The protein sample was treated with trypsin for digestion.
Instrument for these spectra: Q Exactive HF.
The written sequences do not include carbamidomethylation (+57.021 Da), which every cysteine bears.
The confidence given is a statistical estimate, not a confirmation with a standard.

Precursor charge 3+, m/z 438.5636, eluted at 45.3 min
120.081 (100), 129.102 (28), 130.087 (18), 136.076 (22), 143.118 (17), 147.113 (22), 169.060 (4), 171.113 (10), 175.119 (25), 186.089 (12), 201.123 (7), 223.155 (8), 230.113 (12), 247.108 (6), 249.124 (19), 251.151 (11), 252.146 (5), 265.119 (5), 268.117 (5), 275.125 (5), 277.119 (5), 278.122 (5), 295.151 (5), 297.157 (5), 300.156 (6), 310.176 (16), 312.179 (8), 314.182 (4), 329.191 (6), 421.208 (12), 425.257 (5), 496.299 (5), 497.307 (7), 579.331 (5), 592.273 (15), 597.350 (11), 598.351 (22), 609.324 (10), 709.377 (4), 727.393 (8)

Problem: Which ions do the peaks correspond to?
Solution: 129.102 is y1-H2O | 130.087 is y1-NH3 | 136.076 is imm Y | 147.113 is y1 | 297.157 is b3-NH3 | 300.156 is int. GIE | 310.176 is y2 | 314.182 is b3 | 421.208 is y3-H2O | 592.273 is b5 | 609.324 is y5

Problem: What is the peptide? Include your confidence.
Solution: KGQYDIGIEYK (confidence 0.99)

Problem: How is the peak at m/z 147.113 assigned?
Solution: Ion y1 is the peak at m/z 147.113: the last residue (K), charge 1+.